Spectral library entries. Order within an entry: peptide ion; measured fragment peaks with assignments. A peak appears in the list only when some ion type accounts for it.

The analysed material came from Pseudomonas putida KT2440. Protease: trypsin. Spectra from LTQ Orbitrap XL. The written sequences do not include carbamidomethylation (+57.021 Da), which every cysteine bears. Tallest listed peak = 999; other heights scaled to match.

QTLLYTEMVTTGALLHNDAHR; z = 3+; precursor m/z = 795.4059
175.119; 344 = y1 / 212.104; 227 = b2-H2O / 230.112; 621 = b2 /
325.187; 244 = b3-H2O / 326.169; 118 = b3-NH3 / 343.196; 230 = b3 /
383.214; 258 = y3 / 439.256; 236 = b4-NH3 / 612.276; 110 = y5 /
653.341; 215 = y12^2+ / 702.871; 105 = y13^2+ / 749.341; 753 = y6 /
768.391; 484 = y14^2+ / 789.405; 480 = prec-H2O^3+ / 862.431; 614 = y7 /
883.434; 999 = y16^2+ / 964.969; 879 = y17^2+ / 975.501; 209 = y8 /
1021.509; 115 = y18^2+ / 1103.574; 481 = y10 / 1204.633; 224 = y11 /
1305.670; 734 = y12
Certainty: 99%

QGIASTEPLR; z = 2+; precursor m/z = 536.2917
86.097; 999 = imm(L/I) / 168.076; 122 = b2-H2O / 175.119; 198 = y1 /
186.087; 126 = b2 / 282.144; 214 = b3-NH3 / 299.171; 461 = b3 /
385.256; 159 = y3 / 527.288; 856 = prec-H2O^2+ / 615.350; 139 = y5 /
702.376; 482 = y6 / 773.419; 663 = y7
Certainty: 99%

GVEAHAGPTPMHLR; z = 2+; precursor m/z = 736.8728
110.071; 246 = imm(H) / 129.102; 81 = a2 / 157.096; 133 = b2 /
175.119; 158 = y1 / 209.104; 251 = internal AH / 286.138; 41 = b3 /
466.240; 302 = a5 / 494.235; 318 = b5 / 558.788; 353 = y10^2+ /
565.271; 402 = b6 / 594.301; 75 = y11^2+ / 622.286; 88 = b7 /
658.822; 80 = y12^2+ / 851.457; 305 = y7 / 908.473; 999 = y8 /
979.509; 777 = y9 / 1116.565; 77 = y10
Certainty: 99%